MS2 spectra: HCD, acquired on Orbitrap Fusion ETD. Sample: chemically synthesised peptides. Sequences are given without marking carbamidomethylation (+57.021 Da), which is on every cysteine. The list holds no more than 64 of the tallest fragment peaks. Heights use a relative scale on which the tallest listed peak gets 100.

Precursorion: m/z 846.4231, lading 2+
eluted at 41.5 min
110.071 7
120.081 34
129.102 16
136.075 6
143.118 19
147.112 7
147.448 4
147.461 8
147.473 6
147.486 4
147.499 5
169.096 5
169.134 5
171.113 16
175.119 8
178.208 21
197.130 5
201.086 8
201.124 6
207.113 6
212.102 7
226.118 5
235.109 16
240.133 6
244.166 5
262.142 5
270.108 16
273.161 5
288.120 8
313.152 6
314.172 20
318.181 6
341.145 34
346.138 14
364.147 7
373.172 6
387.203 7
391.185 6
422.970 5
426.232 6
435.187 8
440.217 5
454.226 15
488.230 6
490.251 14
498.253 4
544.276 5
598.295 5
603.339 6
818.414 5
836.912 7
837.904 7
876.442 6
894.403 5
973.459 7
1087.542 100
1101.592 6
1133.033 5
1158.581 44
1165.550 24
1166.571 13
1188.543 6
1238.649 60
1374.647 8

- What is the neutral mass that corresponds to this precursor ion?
  The m/z less the proton mass (1.00728), all multiplied by 2, is 1690.832 Da.

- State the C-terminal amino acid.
  K, lysine.

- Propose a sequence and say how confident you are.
  #1 AVFSEAPNSWIVEDK: very likely, 90%

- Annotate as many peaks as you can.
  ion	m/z
y(1)	147.112
y(2)	262.142
y(3)	391.185
y(4)	490.251
y(5)	603.339
y(7)	876.442
y(9)	1087.542
y(9)^2	544.276
y(10)	1158.581
y(12)	1374.647
b(2)	171.113
b(3)	318.181
y(1)-H2O	129.102
y(3)-H2O	373.172
y(8)-NH3	973.459
b(4)-H2O	387.203
a(2)	143.118
p-NH3^2	837.904
int AP	169.096
int EA	201.086
int FS-CO	207.113
int PN	212.102
int FS	235.109
int SEA-H2O	270.108
int SEA	288.120
int FSE-H2O	346.138
int FSE	364.147
int FSEA	435.187
int PNSWI	598.295
immonium F	120.081

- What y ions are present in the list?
  y1, y2, y3, y4, y5, y7, y9, y10 and y12.

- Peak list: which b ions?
  b2 and b3.

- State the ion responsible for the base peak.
  The ion observed at m/z 1087.542 is y(9). It represents the last 9 residues (PNSWIVEDK), charge 1+.